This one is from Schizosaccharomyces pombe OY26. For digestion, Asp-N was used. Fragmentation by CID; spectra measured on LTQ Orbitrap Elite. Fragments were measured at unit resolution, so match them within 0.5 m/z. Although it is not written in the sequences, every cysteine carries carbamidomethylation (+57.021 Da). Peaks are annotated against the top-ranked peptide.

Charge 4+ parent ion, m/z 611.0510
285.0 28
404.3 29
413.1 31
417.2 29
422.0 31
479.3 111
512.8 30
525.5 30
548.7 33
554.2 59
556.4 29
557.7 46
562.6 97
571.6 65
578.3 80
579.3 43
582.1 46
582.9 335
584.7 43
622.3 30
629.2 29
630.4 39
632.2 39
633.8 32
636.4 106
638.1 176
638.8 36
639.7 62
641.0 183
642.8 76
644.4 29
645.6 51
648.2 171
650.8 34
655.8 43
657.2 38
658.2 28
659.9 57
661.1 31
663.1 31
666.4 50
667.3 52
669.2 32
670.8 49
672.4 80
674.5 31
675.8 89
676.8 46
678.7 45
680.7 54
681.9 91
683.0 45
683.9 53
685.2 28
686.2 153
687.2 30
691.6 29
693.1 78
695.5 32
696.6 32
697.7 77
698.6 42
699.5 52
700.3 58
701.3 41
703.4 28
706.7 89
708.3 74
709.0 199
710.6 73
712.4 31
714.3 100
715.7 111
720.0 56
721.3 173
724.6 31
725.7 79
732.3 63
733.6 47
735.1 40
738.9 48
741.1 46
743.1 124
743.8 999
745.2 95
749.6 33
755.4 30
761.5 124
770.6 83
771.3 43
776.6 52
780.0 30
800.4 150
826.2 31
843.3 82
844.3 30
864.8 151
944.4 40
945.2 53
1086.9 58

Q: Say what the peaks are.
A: 417.2 -> y3+ | 554.2 -> y4+ | 562.6 -> b10++ | 675.8 -> b17+++ | 686.2 -> b12++ | 712.4 -> b6+ | 714.3 -> y5+ | 743.8 -> b13++ | 800.4 -> b14++ | 843.3 -> y6+ | 844.3 -> y6+ iso1 | 864.8 -> b15++

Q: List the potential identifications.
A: DLIRTLRGVVSCDIECHFHN [firm]

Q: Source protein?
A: Homocitrate synthase, mitochondrial (lys4, Q9Y823), residues 208 to 227.

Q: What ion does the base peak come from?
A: The peak at m/z 743.8 is b13++: the first 13 residues (DLIRTLRGVVSCD), charge 2+.

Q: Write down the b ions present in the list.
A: b6, b10, b12, b13, b14, b15 and b17.

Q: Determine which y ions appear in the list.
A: y3, y4, y5 and y6.